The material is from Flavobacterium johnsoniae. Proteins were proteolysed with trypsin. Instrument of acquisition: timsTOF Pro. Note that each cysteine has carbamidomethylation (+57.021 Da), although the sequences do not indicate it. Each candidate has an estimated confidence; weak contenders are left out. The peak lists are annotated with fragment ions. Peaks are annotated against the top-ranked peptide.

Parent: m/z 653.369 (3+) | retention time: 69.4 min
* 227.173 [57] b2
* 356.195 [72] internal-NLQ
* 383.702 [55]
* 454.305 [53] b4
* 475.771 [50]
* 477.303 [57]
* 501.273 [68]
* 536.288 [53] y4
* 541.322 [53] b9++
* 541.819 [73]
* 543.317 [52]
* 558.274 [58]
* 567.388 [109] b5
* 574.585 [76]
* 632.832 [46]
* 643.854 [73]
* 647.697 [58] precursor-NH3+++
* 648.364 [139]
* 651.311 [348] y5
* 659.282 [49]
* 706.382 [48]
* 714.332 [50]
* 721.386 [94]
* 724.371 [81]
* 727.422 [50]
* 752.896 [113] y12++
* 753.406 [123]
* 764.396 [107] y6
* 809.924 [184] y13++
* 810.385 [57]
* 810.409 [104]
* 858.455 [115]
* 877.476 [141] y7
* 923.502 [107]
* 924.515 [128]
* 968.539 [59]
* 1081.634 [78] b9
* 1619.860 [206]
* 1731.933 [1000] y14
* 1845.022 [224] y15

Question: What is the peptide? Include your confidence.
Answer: IILNLQKEELLN[+0.9840]NFQK - 90%; else IILNLQKEELLNN[+0.9840]FQK - 5%
The fragments leave the site open.

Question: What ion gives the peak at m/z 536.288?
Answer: m/z 536.288 = y4; the last 4 residues (NFQK), charge 1+.